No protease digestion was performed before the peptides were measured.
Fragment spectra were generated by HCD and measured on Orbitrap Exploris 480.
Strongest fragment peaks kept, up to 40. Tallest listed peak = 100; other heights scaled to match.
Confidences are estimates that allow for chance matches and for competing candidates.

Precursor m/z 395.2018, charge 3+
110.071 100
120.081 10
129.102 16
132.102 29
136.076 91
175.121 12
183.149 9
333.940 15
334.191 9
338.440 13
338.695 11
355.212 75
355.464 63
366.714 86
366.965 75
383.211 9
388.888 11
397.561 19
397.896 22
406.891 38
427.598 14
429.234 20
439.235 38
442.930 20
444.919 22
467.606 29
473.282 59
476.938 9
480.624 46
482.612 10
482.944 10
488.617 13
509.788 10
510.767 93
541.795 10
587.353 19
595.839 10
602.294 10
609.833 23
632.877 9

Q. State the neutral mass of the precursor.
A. It comes to 1182.584 Da, via (m/z − 1.00728) × 3.

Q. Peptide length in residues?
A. It contains 8 residues.

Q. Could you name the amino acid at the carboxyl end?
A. R (arginine).

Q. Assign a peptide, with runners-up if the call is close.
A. YYRVYYTR
Probability: 99%

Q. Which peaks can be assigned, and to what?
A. 175.121 [y1+] | 439.235 [y3+] | 602.294 [y4+] | 429.234 [y6++] | 510.767 [y7++] | 136.076 [immonium Y]